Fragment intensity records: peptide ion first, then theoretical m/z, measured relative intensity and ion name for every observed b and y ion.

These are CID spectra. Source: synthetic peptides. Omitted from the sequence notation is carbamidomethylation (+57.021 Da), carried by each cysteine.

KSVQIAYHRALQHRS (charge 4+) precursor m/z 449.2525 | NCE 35
133.741   1% y3^3+; 158.105   1% b3^2+; 176.428   1% y4^3+; 200.109   1% y3^2+; 214.122   1% y5^3+; 216.134   1% b2; 222.134   1% b4^2+; 262.151   1% y2; 278.676   1% b5^2+; 289.835   1% y7^3+
309.840   1% b8^3+; 314.195   1% b6^2+; 315.203   3% b3; 320.680   1% y5^2+; 335.521   8% y8^3+; 356.198   1% y6^2+; 361.873   1% b9^3+; 385.552   1% b10^3+; 389.876   12% y9^3+; 395.727   1% b7^2+
399.210   4% y3; 413.555   10% y10^3+; 423.247   9% b11^3+; 434.249   6% y7^2+; 443.261   8% b4; 451.250   1% y11^3+; 464.256   1% b8^2+; 465.933   2% b12^3+; 493.936   6% y12^3+; 502.778   34% y8^2+
511.620   2% b13^3+; 526.959   16% y13^3+; 527.268   16% y4; 542.307   1% b9^2+; 556.345   100% b5; 563.653   3% b14^3+; 577.825   1% b10^2+; 584.310   45% y9^2+; 619.829   40% y10^2+; 627.382   4% b6
634.367   2% b11^2+; 640.353   1% y5; 676.371   15% y11^2+; 711.390   1% y6; 740.400   13% y12^2+; 790.446   1% b7; 927.505   1% b8; 1083.606   1% b9

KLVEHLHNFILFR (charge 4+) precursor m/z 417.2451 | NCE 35
161.597   1% y2^2+; 171.131   1% b3^2+; 175.119   2% y1; 203.124   1% b5^3+; 218.139   8% y3^2+; 242.186   1% b2; 274.681   3% y4^2+; 286.505   1% b7^3+; 304.182   2% b5^2+; 316.180   1% y7^3+
322.187   19% y2; 324.519   6% b8^3+; 341.255   1% b3; 348.216   1% y5^2+; 353.875   1% y8^3+; 360.724   1% b6^2+; 373.542   36% b9^3+; 411.236   4% b10^3+; 429.253   5% b7^2+; 435.271   100% y3
442.575   1% y10^3+; 448.931   1% b11^3+; 470.297   1% b4; 473.767   1% y7^2+; 475.598   2% y11^3+; 486.275   11% b8^2+; 497.954   1% b12^3+; 513.293   26% y12^3+; 530.309   3% y8^2+; 548.355   22% y4
559.809   60% b9^2+; 598.838   1% y9^2+; 616.351   20% b10^2+; 663.359   1% y10^2+; 672.893   1% b11^2+; 695.424   1% y5; 720.440   1% b6; 809.467   1% y6; 857.499   1% b7

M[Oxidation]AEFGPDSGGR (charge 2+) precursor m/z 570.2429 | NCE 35
175.119   1% y1; 219.080   30% b2; 232.140   1% y2; 289.162   6% y3; 294.640   1% y6^2+; 323.151   1% y7^2+; 348.122   49% b3; 376.194   16% y4; 396.685   1% y8^2+; 461.207   2% y9^2+
491.221   2% y5; 495.191   25% b4; 552.212   19% b5; 588.274   38% y6; 645.295   88% y7; 649.265   1% b6; 764.292   6% b7; 792.363   100% y8; 851.324   3% b8; 908.345   1% b9
921.406   28% y9; 965.367   1% b10; 992.443   3% y10

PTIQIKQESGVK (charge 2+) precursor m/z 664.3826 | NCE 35
199.108   4% b2; 246.181   4% y2; 303.203   6% y3; 312.192   7% b3; 324.172   1% y6^2+; 341.218   1% b6^2+; 388.219   1% y7^2+; 390.235   45% y4; 405.248   6% b7^2+; 440.250   43% b4
469.769   2% b8^2+; 508.790   10% y9^2+; 513.285   2% b9^2+; 519.277   17% y5; 541.796   6% b10^2+; 553.334   40% b5; 565.332   74% y10^2+; 591.330   8% b11^2+; 615.856   40% y11^2+; 647.336   68% y6
681.429   11% b6; 775.431   100% y7; 809.488   7% b7; 888.515   77% y8; 938.531   35% b8; 1016.573   49% y9; 1025.563   10% b9; 1082.584   7% b10; 1129.658   19% y10; 1181.652   31% b11
1230.705   4% y11

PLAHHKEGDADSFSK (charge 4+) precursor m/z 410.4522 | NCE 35
147.113   5% y1; 186.105   2% b5^3+; 191.110   8% y3^2+; 210.124   5% b4^2+; 211.144   5% b2; 234.145   19% y2; 271.817   3% b7^3+; 278.653   7% b5^2+; 282.181   3% b3; 290.824   3% b8^3+
292.140   22% y5^2+; 327.658   6% y6^2+; 329.167   40% b9^3+; 342.701   8% b6^2+; 352.846   58% b10^3+; 381.213   51% y3; 385.172   21% y7^2+; 391.188   100% b11^3+; 419.240   10% b4; 420.199   22% b12^3+
435.733   12% b8^2+; 453.209   24% y12^3+; 468.245   47% y4; 469.221   18% b13^3+; 476.888   33% y13^3+; 478.204   8% y9^2+; 493.246   34% b9^2+; 514.583   54% y14^3+; 528.765   72% b10^2+; 542.251   31% y10^2+
556.299   8% b5; 583.272   41% y5; 586.278   13% b11^2+; 610.781   12% y11^2+; 629.794   18% b12^2+; 654.309   11% y6; 684.394   1% b6; 703.328   7% b13^2+; 714.829   1% y13^2+; 769.336   1% y7
771.371   1% y14^2+; 813.437   1% b7; 826.358   1% y8; 870.458   1% b8; 955.400   1% y9

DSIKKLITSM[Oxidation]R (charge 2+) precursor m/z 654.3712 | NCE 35
203.066   1% b2; 312.163   1% y5^2+; 316.150   3% b3; 322.154   1% y2; 343.216   1% b6^2+; 409.186   4% y3; 432.752   3% y7^2+; 444.245   2% b4; 450.282   1% b8^2+; 496.800   13% y8^2+
510.234   11% y4; 553.342   4% y9^2+; 567.315   2% b10^2+; 572.340   8% b5; 596.858   31% y10^2+; 623.318   100% y5; 685.424   7% b6; 736.402   29% y6; 798.508   7% b7; 864.497   29% y7
899.556   3% b8; 986.588   1% b9; 992.592   5% y8; 1105.676   1% y9; 1133.623   1% b10; 1192.708   1% y10

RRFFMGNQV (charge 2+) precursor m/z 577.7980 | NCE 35
246.145   4% y2; 304.177   2% b4^2+; 313.210   6% b2; 360.188   3% y3; 369.697   6% b5^2+; 398.208   5% b6^2+; 417.209   3% y4; 455.229   37% b7^2+; 460.278   6% b3; 499.747   1% y8^2+
519.259   100% b8^2+; 548.250   14% y5; 607.346   4% b4; 695.318   5% y6; 738.387   2% b5; 795.408   3% b6; 842.387   3% y7; 909.451   3% b7; 998.488   5% y8; 1037.510   3% b8

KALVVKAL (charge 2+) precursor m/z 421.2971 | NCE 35
132.102   6% y1; 200.139   6% b2; 203.139   11% y2; 256.184   1% b5^2+; 265.189   1% y5^2+; 313.223   6% b3; 321.731   1% y6^2+; 331.234   9% y3; 355.750   16% b7^2+; 357.250   1% y7^2+
412.292   100% b4; 430.302   13% y4; 511.360   20% b5; 529.371   15% y5; 639.455   20% b6; 642.455   35% y6; 710.492   9% b7; 713.492   50% y7

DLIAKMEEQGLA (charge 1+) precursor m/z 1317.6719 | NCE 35
388.219   1% y4; 413.239   2% b4; 517.262   1% y5; 541.334   5% b5; 646.304   4% y6; 672.375   12% b6; 777.345   3% y7; 801.417   16% b7; 905.440   12% y8; 930.460   20% b8
976.477   14% y9; 1058.519   22% b9; 1089.561   5% y10; 1115.540   12% b10; 1202.645   30% y11; 1228.624   100% b11

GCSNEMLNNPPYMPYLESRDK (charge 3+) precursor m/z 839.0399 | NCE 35
253.140   1% y4^2+; 262.140   1% y2; 305.091   1% b3; 317.661   1% y5^2+; 374.203   1% y6^2+; 418.241   1% y3; 419.134   1% b4; 455.735   1% y7^2+; 504.261   19% y8^2+; 505.273   5% y4
548.177   4% b5; 569.782   12% y9^2+; 634.315   3% y5; 651.313   4% y10^2+; 679.217   3% b6; 699.840   10% y11^2+; 747.400   3% y6; 748.366   100% y12^2+; 792.302   6% b7; 805.388   28% y13^2+
862.409   35% y14^2+; 906.344   3% b8; 910.463   3% y7; 918.951   16% y15^2+; 984.471   33% y16^2+; 1007.516   3% y8; 1020.387   10% b9; 1117.440   1% b10; 1138.556   2% y9; 1149.530   42% y19^2+
1185.003   1% b20^2+; 1214.493   1% b11; 1377.556   2% b12; 1398.672   1% y11; 1495.725   1% y12; 1508.597   2% b13

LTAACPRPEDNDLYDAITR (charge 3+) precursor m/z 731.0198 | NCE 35
215.139   2% b2; 276.167   1% y2; 286.176   1% b3; 288.161   1% y5^2+; 357.213   6% b4; 389.251   2% y3; 426.235   2% y7^2+; 434.229   1% b8^2+; 460.288   8% y4; 498.750   1% b9^2+
517.244   7% b5; 556.264   4% b10^2+; 575.315   12% y5; 598.283   2% y10^2+; 613.285   3% b11^2+; 614.297   2% b6; 670.799   14% b12^2+; 711.331   7% y12^2+; 727.341   1% b13^2+; 738.378   17% y6
770.398   2% b7; 789.381   1% y13^2+; 808.872   6% b14^2+; 837.908   100% y14^2+; 851.462   8% y7; 866.386   4% b15^2+; 867.451   2% b8; 901.904   2% b16^2+; 917.923   54% y15^2+; 958.446   2% b17^2+
966.489   3% y8; 1008.970   3% b18^2+; 1080.532   2% y9; 1111.520   2% b10; 1195.559   1% y10; 1324.602   1% y11; 1340.590   1% b12; 1421.654   1% y12

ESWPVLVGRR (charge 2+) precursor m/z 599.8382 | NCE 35
175.119   7% y1; 217.082   1% b2; 300.701   2% y5^2+; 331.220   2% y2; 350.235   1% y6^2+; 388.242   6% y3; 398.761   41% y7^2+; 403.161   2% b3; 487.310   8% y4; 491.801   21% y8^2+
500.214   3% b4; 512.782   1% b9^2+; 535.317   100% y9^2+; 699.462   4% y6; 712.366   2% b6; 796.515   14% y7; 811.435   2% b7; 868.456   1% b8; 982.594   1% y8; 1024.557   15% b9
1069.626   1% y9

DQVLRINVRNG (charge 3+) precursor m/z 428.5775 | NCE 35
173.595   2% y3^2+; 190.082   1% y2; 223.130   1% y4^2+; 244.093   28% b2; 280.151   3% y5^2+; 306.677   2% b5^2+; 336.693   1% y6^2+; 343.161   10% b3; 346.183   3% y3; 363.219   2% b6^2+
414.744   11% y7^2+; 420.240   5% b7^2+; 445.252   4% y4; 456.245   1% b4; 469.775   1% b8^2+; 471.286   85% y8^2+; 520.820   100% y9^2+; 559.295   3% y5; 584.849   1% y10^2+; 604.847   1% b10^2+
612.346   1% b5; 672.379   1% y6; 725.430   1% b6; 839.473   1% b7

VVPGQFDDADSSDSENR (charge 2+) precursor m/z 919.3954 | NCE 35
289.162   1% y2; 296.197   1% b3; 353.218   1% b4; 418.204   1% y3; 481.277   1% b5; 505.237   1% y4; 548.213   1% y10^2+; 620.263   1% y5; 628.345   1% b6; 679.261   1% y12^2+
707.295   1% y6; 743.290   1% y13^2+; 743.372   1% b7; 771.801   1% y14^2+; 794.328   2% y7; 820.327   100% y15^2+; 858.399   1% b8; 869.861   1% y16^2+; 909.354   1% y8; 929.436   1% b9
980.392   1% y9; 1044.463   1% b10; 1095.418   1% y10; 1131.495   1% b11; 1210.445   1% y11; 1218.527   1% b12; 1333.554   1% b13; 1357.514   1% y12; 1420.586   1% b14; 1485.572   1% y13
1542.594   1% y14; 1549.629   1% b15; 1639.647   1% y15; 1663.672   1% b16; 1738.715   1% y16